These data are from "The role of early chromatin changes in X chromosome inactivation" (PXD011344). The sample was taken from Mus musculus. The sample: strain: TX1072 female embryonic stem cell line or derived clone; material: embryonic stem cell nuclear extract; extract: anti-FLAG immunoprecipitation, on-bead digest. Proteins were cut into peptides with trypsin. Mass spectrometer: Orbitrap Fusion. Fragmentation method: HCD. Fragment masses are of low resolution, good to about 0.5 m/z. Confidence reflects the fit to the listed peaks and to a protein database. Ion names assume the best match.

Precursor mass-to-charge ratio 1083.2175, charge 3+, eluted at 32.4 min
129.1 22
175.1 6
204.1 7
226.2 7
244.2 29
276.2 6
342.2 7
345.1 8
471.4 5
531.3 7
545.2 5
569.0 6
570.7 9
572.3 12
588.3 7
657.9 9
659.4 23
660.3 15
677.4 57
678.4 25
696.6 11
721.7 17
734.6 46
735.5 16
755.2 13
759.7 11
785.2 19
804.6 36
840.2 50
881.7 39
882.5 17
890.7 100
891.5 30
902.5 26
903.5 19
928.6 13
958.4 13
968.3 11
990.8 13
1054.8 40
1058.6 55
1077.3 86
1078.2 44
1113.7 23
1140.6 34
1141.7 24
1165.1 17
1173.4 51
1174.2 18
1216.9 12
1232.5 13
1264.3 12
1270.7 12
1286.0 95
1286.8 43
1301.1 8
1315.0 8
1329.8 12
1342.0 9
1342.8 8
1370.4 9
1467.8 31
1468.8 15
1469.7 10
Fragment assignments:
129.1: y1-H2O
226.2: y2-H2O
244.2: y2
276.2: b2
345.1: y3
569.0: b10 2+
572.3: y5
659.4: b6-H2O
677.4: b6
678.4: b6 13C
734.6: y13 2+
804.6: b16 2+
840.2: b17 2+
881.7: b18-H2O 2+
890.7: b18 2+
902.5: b8
928.6: y8
968.3: b28 3+
1140.6: y10
1141.7: y10 13C
1173.4: y23 2+
1216.9: b24 2+
1286.0: y25 2+
1342.0: y26 2+
1467.8: y13
1468.8: y13 13C
Best hit: KFSNSIPQPHAGNSAAATPTEPDLKDQVTPK isolated at M+1
Certainty: toss-up
Close rivals: KFSNSIPQPHAGN[Deamidated]SAAATPTEPDLKDQVTPK (long shot); KFSNSIPQ[Deamidated]PHAGNSAAATPTEPDLKDQVTPK (long shot)
Protein: 28S rRNA (cytosine-C(5))-methyltransferase (Nop2, Q922K7) | Location: 571-601 | Species: Mus musculus | Observed mass: 3246.631 Da (M+1 peak)